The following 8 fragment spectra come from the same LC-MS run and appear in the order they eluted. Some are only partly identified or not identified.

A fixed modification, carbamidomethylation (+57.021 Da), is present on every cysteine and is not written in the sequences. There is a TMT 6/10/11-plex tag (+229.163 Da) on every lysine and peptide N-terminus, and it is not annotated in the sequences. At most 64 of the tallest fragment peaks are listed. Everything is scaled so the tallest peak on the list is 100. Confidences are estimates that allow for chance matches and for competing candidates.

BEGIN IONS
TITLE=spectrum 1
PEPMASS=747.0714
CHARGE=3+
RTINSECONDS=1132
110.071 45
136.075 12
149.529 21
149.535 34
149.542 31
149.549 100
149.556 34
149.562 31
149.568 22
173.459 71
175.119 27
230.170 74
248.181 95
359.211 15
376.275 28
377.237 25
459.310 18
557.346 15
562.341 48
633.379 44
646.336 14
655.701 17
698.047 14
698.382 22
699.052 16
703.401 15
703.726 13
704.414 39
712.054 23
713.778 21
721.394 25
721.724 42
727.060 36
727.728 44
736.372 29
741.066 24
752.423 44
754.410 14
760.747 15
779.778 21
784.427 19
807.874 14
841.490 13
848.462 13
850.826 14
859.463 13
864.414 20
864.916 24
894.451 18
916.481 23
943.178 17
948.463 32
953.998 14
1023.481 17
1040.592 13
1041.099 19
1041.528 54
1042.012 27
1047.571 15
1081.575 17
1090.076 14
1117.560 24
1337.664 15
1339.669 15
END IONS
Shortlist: {"EYVN[+0.9840]ASEVSSGKPVSAR": 0.40}
Explained peaks:
ion	m/z
y1	175.119
y13^2	752.423
y15^2	859.463
b1	359.211
b4	736.372
b6	894.451
b7	1023.481
b14^2	953.998
parent-H2O^3	741.066
immonium Y	136.075
intact tag	230.170

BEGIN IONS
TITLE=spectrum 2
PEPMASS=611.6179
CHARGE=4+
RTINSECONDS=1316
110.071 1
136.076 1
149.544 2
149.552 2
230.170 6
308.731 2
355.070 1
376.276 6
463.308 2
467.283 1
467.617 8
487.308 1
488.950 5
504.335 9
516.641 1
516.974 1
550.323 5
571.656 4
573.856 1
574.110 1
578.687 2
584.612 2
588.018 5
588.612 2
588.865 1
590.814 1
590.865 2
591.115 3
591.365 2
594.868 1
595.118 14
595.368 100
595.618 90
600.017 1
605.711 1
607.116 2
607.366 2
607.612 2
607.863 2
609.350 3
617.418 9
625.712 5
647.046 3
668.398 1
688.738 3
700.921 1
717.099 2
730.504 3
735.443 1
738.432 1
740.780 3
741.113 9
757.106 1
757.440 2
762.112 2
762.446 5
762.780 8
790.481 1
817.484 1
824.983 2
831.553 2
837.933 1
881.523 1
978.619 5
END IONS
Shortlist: {"M[+15.9949]KEEKDFTILQK isolated at M+1": 0.90}
Mods: oxidation on M1; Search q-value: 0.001
Explained peaks:
ion	m/z
y1	376.276
y2	504.335
y3	617.418
y4	730.504
y5	831.553
y6	978.619
y9^2	790.481
b6^3	488.950
b8^3	571.656
b9^3	609.350
b10^3	647.046
y2-NH3	487.308
parent-CH4SO^4	595.368
parent-NH3^4	607.116
intact tag	230.170
parent-CH4SO^4 13C	595.618
parent-NH3^4 13C	607.366
parent-NH3^4 13C2	607.612
parent-NH3^4 13C3	607.863

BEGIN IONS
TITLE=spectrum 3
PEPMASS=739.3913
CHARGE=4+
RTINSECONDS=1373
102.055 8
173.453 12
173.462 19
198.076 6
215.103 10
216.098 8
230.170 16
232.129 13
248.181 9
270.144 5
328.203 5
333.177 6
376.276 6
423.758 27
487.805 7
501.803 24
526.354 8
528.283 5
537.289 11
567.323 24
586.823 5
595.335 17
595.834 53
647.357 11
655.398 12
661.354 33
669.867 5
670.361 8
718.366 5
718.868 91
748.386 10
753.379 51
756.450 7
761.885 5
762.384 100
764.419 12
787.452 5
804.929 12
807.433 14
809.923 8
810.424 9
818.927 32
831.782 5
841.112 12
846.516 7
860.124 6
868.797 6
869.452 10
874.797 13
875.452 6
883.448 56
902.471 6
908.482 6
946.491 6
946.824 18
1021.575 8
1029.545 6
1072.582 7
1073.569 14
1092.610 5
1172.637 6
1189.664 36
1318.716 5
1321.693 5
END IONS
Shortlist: {"SGKDGVMGMN[+0.9840]SIEPAKETTTNV": 0.98}
Mods: deamidation on N10; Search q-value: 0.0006
Explained peaks:
ion	m/z
y2	232.129
y3	333.177
y7	1021.575
y8	1092.610
y9	1189.664
y9^2	595.335
y10	1318.716
b4	846.516
b4^2	423.758
b6^2	501.803
b7^2	567.323
b8^2	595.834
b9	1321.693
b9^2	661.354
b10^2	718.868
b11^2	762.384
b12^2	818.927
b13^2	883.448
b16^3	764.419
b17^3	807.433
b18^3	841.112
b19^3	874.797
b20^3	908.482
b21^3	946.491
y2-NH3	215.103
b8-H2O^2	586.823
b11-H2O^2	753.379
b12-H2O^2	809.923
internal-TN	216.098
internal-PAK	526.354
internal-EPAK	655.398
internal-PAKET	756.450
immonium E	102.055
intact tag	230.170
b12-H2O^2 13C	810.424
b21^3 13C	946.824

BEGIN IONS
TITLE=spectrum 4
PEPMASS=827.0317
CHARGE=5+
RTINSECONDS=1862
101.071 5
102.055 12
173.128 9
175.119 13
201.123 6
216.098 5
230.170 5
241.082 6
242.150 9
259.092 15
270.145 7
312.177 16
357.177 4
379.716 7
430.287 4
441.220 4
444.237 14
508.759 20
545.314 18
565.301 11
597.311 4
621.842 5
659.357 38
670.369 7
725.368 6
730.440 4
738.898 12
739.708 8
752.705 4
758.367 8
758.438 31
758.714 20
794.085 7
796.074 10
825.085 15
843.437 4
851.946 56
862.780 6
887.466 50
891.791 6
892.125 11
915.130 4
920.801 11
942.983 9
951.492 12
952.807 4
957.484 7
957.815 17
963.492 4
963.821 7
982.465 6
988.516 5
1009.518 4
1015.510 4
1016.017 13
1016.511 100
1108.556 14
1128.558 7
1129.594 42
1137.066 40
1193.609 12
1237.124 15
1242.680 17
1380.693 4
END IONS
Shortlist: {"LSN[+0.9840]NVEELLQSSLSLGGQEQAPEHKQEQGVEHR isolated at M+1": 0.85}
Mods: deamidation on N3
Explained peaks:
ion	m/z
y1	175.119
y2	312.177
y3	441.220
y5	597.311
y6	725.368
y8	982.465
y9^2	670.369
y10^2	738.898
y12^2	851.946
y14^2	951.492
y15^2	1016.017
y17^2	1108.556
y18^2	1137.066
y19^2	1193.609
y19^3	796.074
y20^2	1237.124
y20^3	825.085
y21^3	862.780
y22^3	891.791
y23^2	1380.693
y23^3	920.801
y24^3	963.492
b2	430.287
b3	545.314
b4	659.357
b6	887.466
b7	1016.511
b8	1129.594
b9	1242.680
y12-NH3^2	843.437
y14-NH3^2	942.983
y18-NH3^2	1128.558
a7	988.516
internal-SL-CO	173.128
internal-SL	201.123
internal-QS	216.098
internal-EE-H2O	241.082
internal-LQ	242.150
internal-EE	259.092
immonium Q	101.071
immonium E	102.055
intact tag	230.170
y22^3 13C	892.125
y24^3 13C	963.821

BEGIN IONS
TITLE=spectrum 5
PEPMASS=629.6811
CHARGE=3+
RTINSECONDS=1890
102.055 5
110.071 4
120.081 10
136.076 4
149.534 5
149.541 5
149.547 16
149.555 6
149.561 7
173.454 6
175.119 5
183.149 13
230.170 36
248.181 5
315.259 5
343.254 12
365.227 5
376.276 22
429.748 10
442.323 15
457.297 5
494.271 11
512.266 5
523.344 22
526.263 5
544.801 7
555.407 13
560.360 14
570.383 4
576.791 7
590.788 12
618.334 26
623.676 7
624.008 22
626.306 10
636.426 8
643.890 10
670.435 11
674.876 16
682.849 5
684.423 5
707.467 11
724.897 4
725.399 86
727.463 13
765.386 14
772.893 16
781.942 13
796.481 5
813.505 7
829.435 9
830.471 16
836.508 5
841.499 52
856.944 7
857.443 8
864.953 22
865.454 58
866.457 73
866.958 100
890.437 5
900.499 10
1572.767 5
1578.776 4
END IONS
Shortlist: {"INLNSEEEALFK plus a sodium ion in place of a proton (+21.982 Da), site not determined": 0.90}
Explained peaks:
ion	m/z
y1	376.276
y2	523.344
y3	636.426
y4	707.467
y5^2	429.748
y6^2	494.271
y11^2	772.893
b1	343.254
b2	457.297
b3	570.383
b4	684.423
b6	900.499
a1	315.259
parent-H2O^3	623.676
parent-NH3^3	624.008
immonium E	102.055
immonium F	120.081
intact tag	230.170

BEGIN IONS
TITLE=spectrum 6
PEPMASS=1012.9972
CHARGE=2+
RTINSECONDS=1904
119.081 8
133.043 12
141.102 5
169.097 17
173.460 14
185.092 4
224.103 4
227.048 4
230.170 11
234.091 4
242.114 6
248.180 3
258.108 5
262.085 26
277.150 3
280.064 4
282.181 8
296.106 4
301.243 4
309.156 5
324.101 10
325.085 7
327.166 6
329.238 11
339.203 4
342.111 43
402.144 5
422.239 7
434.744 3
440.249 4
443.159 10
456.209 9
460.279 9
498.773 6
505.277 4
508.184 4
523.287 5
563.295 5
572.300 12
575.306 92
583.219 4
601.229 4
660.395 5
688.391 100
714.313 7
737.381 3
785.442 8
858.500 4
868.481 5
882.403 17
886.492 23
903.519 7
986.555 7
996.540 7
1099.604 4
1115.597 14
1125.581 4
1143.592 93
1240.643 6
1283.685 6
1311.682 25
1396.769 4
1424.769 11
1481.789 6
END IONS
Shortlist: {"VMDLPTQEPALGTTCY": 0.99}
Mods: only the fixed ones; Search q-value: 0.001; Cleavage: one end was not made by the enzyme
Explained peaks:
ion	m/z
y2	342.111
y3	443.159
y5	601.229
y6	714.313
y8	882.403
b1	329.238
b2	460.279
b3	575.306
b4	688.391
b5	785.442
b6	886.492
b8	1143.592
b9	1240.643
b10	1311.682
b11	1424.769
b12	1481.789
y2-H2O	324.101
y5-H2O	583.219
b6-H2O	868.481
b7-H2O	996.540
b8-H2O	1125.581
a1	301.243
a4	660.395
a6	858.500
a8	1115.597
a10	1283.685
a11	1396.769
internal-PA-CO	141.102
internal-PA	169.097
internal-TC-CO	234.091
internal-QE	258.108
internal-TC	262.085
internal-PAL	282.181
internal-PTQ-H2O	309.156
internal-PTQ	327.166
internal-PALG	339.203
internal-LPTQ	440.249
internal-PTQE	456.209
immonium C(cam)	133.043
intact tag	230.170

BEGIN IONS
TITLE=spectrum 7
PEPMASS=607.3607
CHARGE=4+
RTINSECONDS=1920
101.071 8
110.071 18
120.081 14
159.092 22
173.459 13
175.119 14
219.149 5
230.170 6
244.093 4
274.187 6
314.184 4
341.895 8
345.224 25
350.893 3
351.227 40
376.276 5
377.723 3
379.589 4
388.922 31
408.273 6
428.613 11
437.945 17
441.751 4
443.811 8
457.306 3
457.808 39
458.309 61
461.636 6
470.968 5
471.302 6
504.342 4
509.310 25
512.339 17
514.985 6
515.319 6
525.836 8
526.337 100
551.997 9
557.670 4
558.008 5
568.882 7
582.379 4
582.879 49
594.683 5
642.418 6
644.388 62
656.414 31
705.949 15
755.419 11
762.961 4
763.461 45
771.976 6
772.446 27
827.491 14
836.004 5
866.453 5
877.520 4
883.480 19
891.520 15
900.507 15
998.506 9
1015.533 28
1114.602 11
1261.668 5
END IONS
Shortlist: {"IDKVHLFVDQQWLAVR isolated at M+1": 0.99}
Mods: only the fixed ones; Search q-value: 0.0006
Explained peaks:
ion	m/z
y1	175.119
y2	274.187
y3	345.224
y4	458.309
y5	644.388
y6	772.446
y7	900.507
y8	1015.533
y9	1114.602
y10	1261.668
b3^2	408.273
b4^2	457.808
b5^2	526.337
b5^3	351.227
b6^2	582.879
b6^3	388.922
b7^2	656.414
b7^3	437.945
b8^2	705.949
b8^3	470.968
b9^2	763.461
b9^3	509.310
b10^2	827.491
b10^3	551.997
b11^2	891.520
b11^3	594.683
y5-NH3^2	314.184
y6-NH3	755.419
y7-NH3	883.480
y8-NH3	998.506
internal-DQ	244.093
immonium Q	101.071
immonium H	110.071
immonium F	120.081
immonium W	159.092
intact tag	230.170
b8^3 13C	471.302

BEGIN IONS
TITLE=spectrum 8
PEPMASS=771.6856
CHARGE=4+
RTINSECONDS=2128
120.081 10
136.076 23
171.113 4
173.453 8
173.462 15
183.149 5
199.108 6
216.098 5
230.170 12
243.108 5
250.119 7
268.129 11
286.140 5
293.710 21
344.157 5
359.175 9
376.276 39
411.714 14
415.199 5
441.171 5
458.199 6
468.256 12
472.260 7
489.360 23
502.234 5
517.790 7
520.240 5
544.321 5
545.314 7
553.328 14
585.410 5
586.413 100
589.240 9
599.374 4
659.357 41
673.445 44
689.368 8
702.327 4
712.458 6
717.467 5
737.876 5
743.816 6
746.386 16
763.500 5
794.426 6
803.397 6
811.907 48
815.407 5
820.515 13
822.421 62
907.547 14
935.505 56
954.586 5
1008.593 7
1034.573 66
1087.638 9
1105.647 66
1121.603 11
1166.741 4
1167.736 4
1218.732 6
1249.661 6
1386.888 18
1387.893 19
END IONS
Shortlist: {"ESVNYLVSQQNM[+15.9949]LLIPTSFSPLK isolated at M+1": 0.90}
Mods: oxidation on M12; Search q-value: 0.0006
Explained peaks:
ion	m/z
y1	376.276
y2	489.360
y3	586.413
y3^2	293.710
y4	673.445
y5	820.515
y6	907.547
y7	1008.593
y8	1105.647
y8^2	553.328
y9	1218.732
b3	545.314
b4	659.357
b5	822.421
b6	935.505
b7	1034.573
b8	1121.603
b9	1249.661
y8-H2O	1087.638
y8-H2O^2	544.321
a5	794.426
internal-PT-CO	171.113
internal-PT	199.108
internal-SQ	216.098
internal-QN	243.108
internal-PTS-H2O	268.129
internal-PTS	286.140
internal-SQQ	344.157
internal-SQQN	458.199
internal-PTSFS	520.240
immonium F	120.081
immonium Y	136.076
intact tag	230.170

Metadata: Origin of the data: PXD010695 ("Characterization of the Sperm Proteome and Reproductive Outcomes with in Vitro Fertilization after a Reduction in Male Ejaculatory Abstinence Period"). Species sampled: Homo sapiens. The sample: material: sperm from semen; clinical group: normal. Protease: trypsin. MS/MS on Orbitrap Fusion, fragmentation by HCD.